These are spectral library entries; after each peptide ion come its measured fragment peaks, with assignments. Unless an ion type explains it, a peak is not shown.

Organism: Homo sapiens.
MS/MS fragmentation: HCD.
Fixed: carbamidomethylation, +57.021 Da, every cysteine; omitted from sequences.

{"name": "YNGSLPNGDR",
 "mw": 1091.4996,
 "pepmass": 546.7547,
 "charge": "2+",
 "msms": [[136.075, 60, "immonium Y"], [158.092, 1, "y1-NH3"], [172.072, 2, "NG internal"], [175.118, 20, "y1"], [212.102, 2, "PN internal"], [261.085, 10, "b2-NH3"], [278.112, 12, "b2"], [279.634, 4, "y5^2"], [335.132, 3, "b3"], [404.154, 2, "b4-H2O"], [461.210, 3, "y4"], [541.238, 7, "y5-NH3"], [558.262, 100, "y5"], [671.344, 19, "y6"], [758.373, 13, "y7"], [815.396, 41, "y8"], [929.448, 4, "y9"]]}
ID confidence: secure

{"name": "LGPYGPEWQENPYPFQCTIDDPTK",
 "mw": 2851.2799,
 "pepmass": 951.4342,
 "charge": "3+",
 "msms": [[120.081, 6, "immonium F"], [129.102, 11, "y1-H2O"], [136.076, 13, "immonium Y"], [147.113, 10, "y1"], [159.092, 10, "immonium W"], [199.108, 7, "PT internal"], [212.103, 8, "NP internal"], [217.133, 12, "PF-CO internal"], [226.083, 7, "EN-H2O internal"], [233.128, 48, "PY-CO internal"], [244.092, 8, "EN internal"], [245.128, 9, "PF internal"], [248.160, 7, "y2"], [258.108, 8, "QE internal"], [261.123, 8, "PY internal"], [268.166, 7, "b3"], [276.135, 7, "FQ internal"], [345.213, 36, "y3"], [373.187, 16, "PFQ internal"], [375.168, 7, "NPY internal"], [403.234, 19, "a4"], [431.229, 12, "b4"], [460.241, 11, "y4"], [488.250, 10, "b5"], [575.267, 15, "y5"], [661.306, 15, "y11^2"], [670.283, 6, "PEWQE internal"], [688.357, 7, "y6"], [714.349, 13, "b7"], [730.324, 7, "PYGPEW internal"], [784.328, 9, "PEWQEN internal"], [789.397, 14, "y7"], [862.378, 7, "y21^3"], [900.424, 18, "b8"], [949.433, 19, "y8"], [1028.489, 8, "b9"], [1077.491, 14, "y9"], [1157.522, 18, "b10"], [1224.558, 15, "y10"], [1254.542, 17, "b11-NH3"], [1271.572, 35, "b11"], [1321.610, 100, "y11"]]}
ID confidence: secure

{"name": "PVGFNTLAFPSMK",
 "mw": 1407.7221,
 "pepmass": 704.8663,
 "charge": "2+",
 "msms": [[120.081, 5, "immonium F"], [129.102, 5, "y1-H2O"], [130.087, 6, "y1-NH3"], [169.133, 100, "a2"], [197.128, 28, "b2"], [254.149, 30, "b3"], [278.151, 8, "y2"], [462.236, 85, "y4"], [598.294, 5, "b6-H2O"], [609.302, 28, "y5"], [656.331, 10, "y12^2"], [680.341, 34, "y6"], [793.419, 6, "y7"], [894.479, 9, "y8"], [1008.511, 11, "y9"], [1212.607, 36, "y11"]]}
ID confidence: secure

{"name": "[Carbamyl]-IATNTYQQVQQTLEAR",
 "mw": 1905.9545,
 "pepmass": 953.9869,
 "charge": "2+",
 "msms": [[129.102, 37, "a1"], [136.076, 12, "immonium Y"], [157.097, 28, "b1"], [175.119, 23, "y1"], [216.098, 16, "TN internal"], [228.134, 39, "b2"], [246.156, 64, "y2"], [257.125, 11, "QQ internal"], [287.135, 8, "ATN internal"], [292.129, 11, "YQ internal"], [299.135, 15, "TNT-H2O internal"], [311.172, 16, "b3-H2O"], [317.146, 15, "TNT internal"], [329.183, 16, "b3"], [375.199, 25, "y3"], [388.184, 15, "ATNT internal"], [425.215, 11, "b4-H2O"], [488.283, 19, "y4"], [526.262, 28, "b5-H2O"], [544.274, 15, "b5"], [589.331, 34, "y5"], [717.388, 31, "y6"], [827.441, 9, "y7-H2O"], [845.448, 79, "y7"], [944.515, 69, "y8"], [1055.558, 20, "y9-NH3"], [1072.575, 100, "y9"], [1183.606, 25, "y10-NH3"], [1200.633, 92, "y10"], [1363.697, 68, "y11"], [1464.745, 51, "y12"], [1578.790, 31, "y13"]]}
ID confidence: secure

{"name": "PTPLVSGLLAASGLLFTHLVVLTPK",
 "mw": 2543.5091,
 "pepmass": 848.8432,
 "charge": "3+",
 "msms": [[120.081, 17, "immonium F"], [129.102, 19, "y1-H2O"], [147.113, 12, "y1"], [171.113, 36, "a2"], [181.097, 20, "b2-H2O"], [183.149, 85, "PL-CO internal"], [199.108, 32, "b2"], [211.144, 100, "PL internal"], [226.155, 14, "y2-H2O"], [244.166, 59, "y2"], [258.145, 18, "SGL internal"], [278.150, 13, "b3-H2O"], [310.212, 38, "PLV internal"], [312.191, 8, "TPL internal"], [345.213, 29, "y3"], [371.228, 8, "SGLL internal"], [381.249, 9, "a4"], [397.248, 14, "PLVS internal"], [409.244, 17, "b4"], [440.288, 13, "y4-H2O"], [458.296, 8, "y4"], [490.302, 7, "b5-H2O"], [508.314, 9, "b5"], [539.359, 15, "y5-H2O"], [557.368, 15, "y5"], [567.352, 17, "PLVSGL internal"], [656.437, 12, "y6"], [769.525, 10, "y7"], [834.000, 9, "y16^2"], [890.543, 9, "y17^2"], [906.576, 19, "y8"], [1007.629, 24, "y9"], [1019.108, 12, "y20^2"], [1068.646, 15, "y21^2"], [1154.691, 31, "y10"], [1267.779, 25, "y11"], [1380.847, 7, "y12"], [1437.895, 15, "y13"], [1524.913, 18, "y14"], [1595.937, 11, "y15"]]}
ID confidence: secure